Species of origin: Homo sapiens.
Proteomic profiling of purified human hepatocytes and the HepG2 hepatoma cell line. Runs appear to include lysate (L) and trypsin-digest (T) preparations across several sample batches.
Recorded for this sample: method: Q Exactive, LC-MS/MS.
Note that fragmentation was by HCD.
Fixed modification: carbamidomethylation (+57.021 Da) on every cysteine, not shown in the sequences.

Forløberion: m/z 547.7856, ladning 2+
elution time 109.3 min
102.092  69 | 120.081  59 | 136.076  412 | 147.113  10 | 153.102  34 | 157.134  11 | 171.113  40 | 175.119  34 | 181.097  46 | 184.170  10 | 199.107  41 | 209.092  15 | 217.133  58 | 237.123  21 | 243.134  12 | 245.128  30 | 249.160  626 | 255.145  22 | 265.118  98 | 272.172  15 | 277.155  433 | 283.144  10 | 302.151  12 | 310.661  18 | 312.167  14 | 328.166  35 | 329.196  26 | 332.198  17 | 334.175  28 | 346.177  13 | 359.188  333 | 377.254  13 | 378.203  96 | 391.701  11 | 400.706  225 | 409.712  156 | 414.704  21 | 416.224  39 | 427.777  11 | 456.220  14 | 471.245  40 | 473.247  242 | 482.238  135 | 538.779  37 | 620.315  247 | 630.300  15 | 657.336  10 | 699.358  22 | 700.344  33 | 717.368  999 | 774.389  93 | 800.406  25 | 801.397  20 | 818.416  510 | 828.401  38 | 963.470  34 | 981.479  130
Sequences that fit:
  IYTPFGSGPR: 0.99
Molecular formula: C51H75N13O14; Calculated monoisotopic mass: 1093.5556 Da; Precursor mass error: +0.9 ppm; Share of listed intensity explained: 92%; Cleavages seen: 9 of 9; Precursor neutral mass: 1093.557 Da; Order not shown by the fragments: none
Annotation: y1 (175.12), y2 (272.17), y3 (329.20), y4 (416.22), y5 (473.25), y6 (620.32), y6++ (310.66), y7 (717.37), y7++ (359.19), y8 (818.42), y8++ (409.71), y9 (981.48), b2 (277.16), b3 (378.20), y2-NH3 (255.15), y3-NH3 (312.17), y5-NH3 (456.22), y6-NH3++ (302.15), y7-H2O (699.36), y7-NH3 (700.34), y8-H2O (800.41), y8-H2O++ (400.71), y9-H2O (963.47), y9-H2O++ (482.24), a2 (249.16), precursor-H2O++ (538.78), internal TP-CO (171.11), internal TP-H2O (181.10), internal TP (199.11), internal PF-CO (217.13), internal YT-CO (237.12), internal PF (245.13), internal YT (265.12), internal TPF-H2O (328.17), internal TPF (346.18), immonium F (120.08), immonium Y (136.08)